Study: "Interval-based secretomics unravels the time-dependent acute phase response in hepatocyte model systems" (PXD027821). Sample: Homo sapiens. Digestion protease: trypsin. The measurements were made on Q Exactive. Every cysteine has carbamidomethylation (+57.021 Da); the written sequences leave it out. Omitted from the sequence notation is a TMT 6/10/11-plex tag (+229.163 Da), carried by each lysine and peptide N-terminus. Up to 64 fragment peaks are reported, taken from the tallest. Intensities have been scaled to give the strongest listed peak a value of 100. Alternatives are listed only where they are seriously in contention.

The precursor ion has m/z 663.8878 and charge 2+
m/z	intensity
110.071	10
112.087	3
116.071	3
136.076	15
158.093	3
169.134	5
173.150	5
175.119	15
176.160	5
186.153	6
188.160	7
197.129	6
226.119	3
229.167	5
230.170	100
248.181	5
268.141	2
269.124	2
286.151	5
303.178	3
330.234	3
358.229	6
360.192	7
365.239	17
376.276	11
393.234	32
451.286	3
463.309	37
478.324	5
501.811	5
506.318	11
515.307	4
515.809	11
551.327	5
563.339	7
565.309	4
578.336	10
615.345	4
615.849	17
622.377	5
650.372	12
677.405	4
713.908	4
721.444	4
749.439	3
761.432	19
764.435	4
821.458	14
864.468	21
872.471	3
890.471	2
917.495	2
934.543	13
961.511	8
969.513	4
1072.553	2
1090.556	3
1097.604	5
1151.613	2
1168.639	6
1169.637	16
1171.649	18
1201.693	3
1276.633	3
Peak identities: 376.276 (y1) | 463.309 (y2) | 578.336 (y3) | 677.405 (y4) | 764.435 (y5) | 821.458 (y6) | 934.543 (y7) | 393.234 (b1) | 506.318 (b2) | 563.339 (b3) | 650.372 (b4) | 749.439 (b5) | 864.468 (b6) | 365.239 (a1) | 478.324 (a2) | 622.377 (a4) | 721.444 (a5) | 136.076 (Imm-Y) | 230.170 (intact tag)
What it could be: {"YLGSVDSK": "99%"}
Chemical formula: C54[13C]8H101N11[15N]2O18
Precursor error: +1.0 ppm
Bond coverage: 7 of 7
Species: Homo sapiens
Observed mass: 1325.761 Da